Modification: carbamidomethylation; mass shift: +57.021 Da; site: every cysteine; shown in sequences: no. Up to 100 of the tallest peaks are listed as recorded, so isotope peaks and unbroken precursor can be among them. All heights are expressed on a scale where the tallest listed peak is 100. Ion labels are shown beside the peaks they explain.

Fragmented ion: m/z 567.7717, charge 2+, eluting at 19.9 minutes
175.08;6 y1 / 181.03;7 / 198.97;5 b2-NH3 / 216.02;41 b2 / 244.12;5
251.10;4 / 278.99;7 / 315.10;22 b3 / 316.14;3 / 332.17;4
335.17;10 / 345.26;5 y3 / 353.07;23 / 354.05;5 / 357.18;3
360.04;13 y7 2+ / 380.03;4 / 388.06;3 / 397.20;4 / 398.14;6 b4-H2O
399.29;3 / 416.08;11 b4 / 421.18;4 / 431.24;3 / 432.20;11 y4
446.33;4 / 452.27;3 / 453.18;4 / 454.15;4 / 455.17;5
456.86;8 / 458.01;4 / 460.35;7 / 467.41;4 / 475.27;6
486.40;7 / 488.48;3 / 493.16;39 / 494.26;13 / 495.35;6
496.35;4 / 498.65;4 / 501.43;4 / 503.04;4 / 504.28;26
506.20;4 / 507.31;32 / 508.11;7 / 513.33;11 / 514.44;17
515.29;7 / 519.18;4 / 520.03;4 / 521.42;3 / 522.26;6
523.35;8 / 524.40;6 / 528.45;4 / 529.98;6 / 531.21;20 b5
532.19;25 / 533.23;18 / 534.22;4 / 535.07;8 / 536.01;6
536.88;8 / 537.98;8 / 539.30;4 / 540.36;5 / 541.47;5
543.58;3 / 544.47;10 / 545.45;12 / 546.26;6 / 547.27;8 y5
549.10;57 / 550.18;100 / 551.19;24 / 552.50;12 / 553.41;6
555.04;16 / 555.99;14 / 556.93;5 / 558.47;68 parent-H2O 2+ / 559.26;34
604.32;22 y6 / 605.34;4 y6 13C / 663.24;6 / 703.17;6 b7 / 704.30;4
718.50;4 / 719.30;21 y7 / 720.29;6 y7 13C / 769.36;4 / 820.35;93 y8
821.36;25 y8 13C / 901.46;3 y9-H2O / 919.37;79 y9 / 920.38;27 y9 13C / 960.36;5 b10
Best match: SQVTDGDSGLR [0.99]
PTMs: none | Measured neutral mass: 1133.529 Da | Residues the ladder does not order: S1-Q2, G9-L10

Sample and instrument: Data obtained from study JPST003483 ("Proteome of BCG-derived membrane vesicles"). This one is from Mycobacterium tuberculosis variant bovis BCG. Cleavage enzyme: trypsin. The instrument in this experiment was LTQ Orbitrap Velos Pro. Expect fragment mass errors of up to 0.5 m/z.